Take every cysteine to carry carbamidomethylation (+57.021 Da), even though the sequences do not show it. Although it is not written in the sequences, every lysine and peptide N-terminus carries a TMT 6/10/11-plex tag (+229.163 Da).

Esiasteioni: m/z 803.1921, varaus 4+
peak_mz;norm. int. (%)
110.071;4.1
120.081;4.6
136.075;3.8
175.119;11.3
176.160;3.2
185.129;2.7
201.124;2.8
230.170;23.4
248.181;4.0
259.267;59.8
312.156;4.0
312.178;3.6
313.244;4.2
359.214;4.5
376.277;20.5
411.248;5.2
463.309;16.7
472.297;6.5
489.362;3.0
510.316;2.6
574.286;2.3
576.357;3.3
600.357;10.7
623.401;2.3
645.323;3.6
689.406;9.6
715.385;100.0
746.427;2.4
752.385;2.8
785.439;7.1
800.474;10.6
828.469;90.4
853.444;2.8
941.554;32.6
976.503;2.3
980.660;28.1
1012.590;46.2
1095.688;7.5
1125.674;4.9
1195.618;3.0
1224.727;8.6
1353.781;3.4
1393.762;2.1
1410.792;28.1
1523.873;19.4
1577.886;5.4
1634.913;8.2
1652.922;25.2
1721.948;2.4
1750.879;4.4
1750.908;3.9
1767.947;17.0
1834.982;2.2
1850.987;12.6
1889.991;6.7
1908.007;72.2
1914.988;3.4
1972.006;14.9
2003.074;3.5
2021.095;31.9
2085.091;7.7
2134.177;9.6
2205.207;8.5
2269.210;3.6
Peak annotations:
175.12 y1
312.18 y2
411.25 y3
510.32 y4
623.40 y5
980.66 y6
1095.69 y7
1224.73 y8
1353.78 y9
1410.79 y10
1523.87 y11
1652.92 y12
1767.95 y13
1914.99 y14
1972.01 y15
2085.09 y16
2269.21 y18
359.21 b1
472.30 b2
600.36 b3
715.39 b4
828.47 b5
941.55 b6
1012.59 b7
1125.67 b8
1393.76 y10-NH3
1634.91 y12-H2O
1750.91 y13-NH3
1850.99 y14-CH4SO
1908.01 y15-CH4SO
2021.10 y16-CH4SO
2134.18 y17-CH4SO
2205.21 y18-CH4SO
800.47 a5
185.13 IA internal
110.07 imm H
230.17 whole tag
First choice: ELQDIIAILGM(ox)DELGEEDKLVVHR
Match probability: 99%
Chemical formula: C135[13C]8H239N33[15N]2O45S
Monoisotopic mass: 3208.7419 Da
Bond coverage: 23 of 23
Source protein: ATP synthase subunit beta (atpD, P37809)
Organism: Bacillus subtilis
Measured neutral mass: 3208.739 Da
Order taken from the database: none

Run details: The analysed material came from Bacillus subtilis PY79. Recorded for this sample: strain: PY79; material: mature spores; extract: high pH reversed-phase peptide fraction; fraction: 4. The protein sample was treated with trypsin for digestion. What were the spectra measured on? Orbitrap Fusion.